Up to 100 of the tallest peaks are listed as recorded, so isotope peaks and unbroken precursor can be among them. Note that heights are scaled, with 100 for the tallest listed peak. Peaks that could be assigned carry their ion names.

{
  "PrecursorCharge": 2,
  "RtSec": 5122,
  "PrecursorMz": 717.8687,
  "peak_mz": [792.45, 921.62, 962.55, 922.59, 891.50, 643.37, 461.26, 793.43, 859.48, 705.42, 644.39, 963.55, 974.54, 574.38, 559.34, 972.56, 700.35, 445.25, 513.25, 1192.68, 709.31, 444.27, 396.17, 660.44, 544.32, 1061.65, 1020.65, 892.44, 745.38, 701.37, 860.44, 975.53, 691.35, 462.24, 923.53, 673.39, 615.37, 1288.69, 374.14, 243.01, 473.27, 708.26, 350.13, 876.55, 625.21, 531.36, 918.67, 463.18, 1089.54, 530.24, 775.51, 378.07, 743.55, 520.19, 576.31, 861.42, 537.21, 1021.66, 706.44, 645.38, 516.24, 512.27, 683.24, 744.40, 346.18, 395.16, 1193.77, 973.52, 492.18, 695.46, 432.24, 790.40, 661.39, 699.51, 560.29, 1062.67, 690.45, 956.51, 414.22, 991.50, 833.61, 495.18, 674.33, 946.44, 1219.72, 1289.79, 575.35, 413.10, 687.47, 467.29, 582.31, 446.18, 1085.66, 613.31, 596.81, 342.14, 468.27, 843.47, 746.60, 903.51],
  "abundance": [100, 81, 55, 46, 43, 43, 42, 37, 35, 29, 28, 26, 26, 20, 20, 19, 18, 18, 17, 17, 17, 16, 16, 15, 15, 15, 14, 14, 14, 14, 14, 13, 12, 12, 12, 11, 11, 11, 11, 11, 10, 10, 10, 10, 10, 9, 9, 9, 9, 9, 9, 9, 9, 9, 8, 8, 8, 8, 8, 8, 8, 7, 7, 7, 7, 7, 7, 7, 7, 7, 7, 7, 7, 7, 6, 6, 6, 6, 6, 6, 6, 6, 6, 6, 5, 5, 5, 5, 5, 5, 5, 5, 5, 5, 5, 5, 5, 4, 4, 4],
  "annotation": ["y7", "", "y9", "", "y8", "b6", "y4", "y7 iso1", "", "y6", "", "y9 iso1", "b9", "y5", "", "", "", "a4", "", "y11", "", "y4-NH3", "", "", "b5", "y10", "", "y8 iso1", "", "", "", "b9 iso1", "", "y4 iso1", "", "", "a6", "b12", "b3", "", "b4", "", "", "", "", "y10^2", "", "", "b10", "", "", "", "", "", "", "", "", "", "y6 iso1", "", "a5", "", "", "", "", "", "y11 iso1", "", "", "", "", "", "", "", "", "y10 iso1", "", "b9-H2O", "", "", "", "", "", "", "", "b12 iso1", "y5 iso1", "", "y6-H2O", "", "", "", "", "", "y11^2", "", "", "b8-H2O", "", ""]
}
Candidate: IEMVAVSMLDQAK
Posterior probability: 0.99
Error: -2.1 ppm; Bond coverage: 10 of 12; Source protein: Maltodextrin-binding protein (HNR31_001640, A0A7W0C064); Position in protein: 77-89; Taxon: Thermaerobacillus caldiproteolyticus; Observed mass: 1433.723 Da

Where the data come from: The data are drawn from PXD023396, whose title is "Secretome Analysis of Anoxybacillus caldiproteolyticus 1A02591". The sample originates from Thermaerobacillus caldiproteolyticus. Culture supernatant after 12 h at 55°C in casein medium; proteins precipitated with TCA/acetone, denatured in guanidine-HCl, reduced, alkylated, trypsin digested, ZipTip C18 desalted; LC-MS/MS on LTQ Orbitrap Elite. Digest: trypsin. Fragment spectra were generated by CID and measured on LTQ Orbitrap Elite. The fragment scans are low resolution (about ±0.5 m/z).